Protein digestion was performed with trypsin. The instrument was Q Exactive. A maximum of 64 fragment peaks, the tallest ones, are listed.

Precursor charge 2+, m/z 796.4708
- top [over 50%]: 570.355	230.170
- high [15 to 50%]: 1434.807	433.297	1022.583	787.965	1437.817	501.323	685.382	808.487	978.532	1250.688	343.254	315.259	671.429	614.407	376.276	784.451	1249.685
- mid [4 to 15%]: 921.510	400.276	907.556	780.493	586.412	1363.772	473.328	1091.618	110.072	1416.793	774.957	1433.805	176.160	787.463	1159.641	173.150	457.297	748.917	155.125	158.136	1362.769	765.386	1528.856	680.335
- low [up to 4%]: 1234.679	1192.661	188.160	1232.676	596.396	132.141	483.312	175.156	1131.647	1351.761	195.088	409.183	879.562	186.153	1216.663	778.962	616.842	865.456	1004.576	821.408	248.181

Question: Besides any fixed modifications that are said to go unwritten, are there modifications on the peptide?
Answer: Yes: a TMT 6/10/11-plex tag on the N-terminus and a TMT 6/10/11-plex tag on K11.

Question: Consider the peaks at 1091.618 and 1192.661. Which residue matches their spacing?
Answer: Between the peaks lies a gap of 101.043, matching threonine (T), for which the residue mass is 101.048.

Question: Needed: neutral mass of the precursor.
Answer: 1590.927 Da, calculated as (m/z − 1.00728) × 2.

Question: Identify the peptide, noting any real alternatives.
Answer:
  (+229.16)-IGTIGHVDHGK(+229.16) [almost certain]

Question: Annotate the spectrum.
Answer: y1+ = 376.276, y2+ = 433.297, y3+ = 570.355, y4+ = 685.382, y5+ = 784.451, y6+ = 921.510, y7+ = 978.532, y8+ = 1091.618, y9+ = 1192.661, y10+ = 1249.685, b1+ = 343.254, b2+ = 400.276, b3+ = 501.323, b4+ = 614.407, b5+ = 671.429, b6+ = 808.487, b7+ = 907.556, b8+ = 1022.583, b9+ = 1159.641, b10+ = 1216.663, b3-H2O+ = 483.312, b4-H2O+ = 596.396, b8-H2O+ = 1004.576, a1+ = 315.259, a3+ = 473.328, a4+ = 586.412, a6+ = 780.493, a7+ = 879.562, a9+ = 1131.647, parent-H2O++ = 787.463, internal-GH = 195.088, internal-GHVD = 409.183, Imm-H = 110.072, whole tag = 230.170, y10+ iso1 = 1250.688

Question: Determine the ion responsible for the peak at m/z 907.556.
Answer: The peak at m/z 907.556 is the ion b7+, which here means the first 7 residues (IGTIGHV), charge 1+.

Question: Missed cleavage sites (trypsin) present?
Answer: The peptide contains none.

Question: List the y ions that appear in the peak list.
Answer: y1, y2, y3, y4, y5, y6, y7, y8, y9 and y10.